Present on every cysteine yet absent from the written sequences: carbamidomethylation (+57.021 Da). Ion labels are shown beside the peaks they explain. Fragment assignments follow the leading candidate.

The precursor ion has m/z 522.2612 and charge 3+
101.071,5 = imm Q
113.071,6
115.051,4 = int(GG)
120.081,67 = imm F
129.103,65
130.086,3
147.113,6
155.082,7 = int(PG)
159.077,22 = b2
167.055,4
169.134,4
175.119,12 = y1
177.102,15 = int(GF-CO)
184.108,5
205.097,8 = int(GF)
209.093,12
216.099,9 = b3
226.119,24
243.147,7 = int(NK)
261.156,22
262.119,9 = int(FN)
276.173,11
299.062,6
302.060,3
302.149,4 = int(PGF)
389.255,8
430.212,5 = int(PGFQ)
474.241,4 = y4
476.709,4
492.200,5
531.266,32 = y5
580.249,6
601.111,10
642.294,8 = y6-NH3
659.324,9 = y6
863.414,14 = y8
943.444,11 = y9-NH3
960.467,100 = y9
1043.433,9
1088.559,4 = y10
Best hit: TGGFNKPGFQGGQNR (confidence 99%)
Chemical formula: C67H101N23O21
Precursor mass error: +4.8 ppm
Matched intensity: 63%
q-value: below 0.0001
Protein match: Translation initiation factor IF-2 (infB, A0AA87TFZ0)
Residues: 227-241
Neutral mass: 1563.762 Da
Stretches of unproven order: T1-G2, F4-N5, G8-F9, G12-N14

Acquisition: Sample details: material: cell pellet. Digest: trypsin. Spectra from Q Exactive.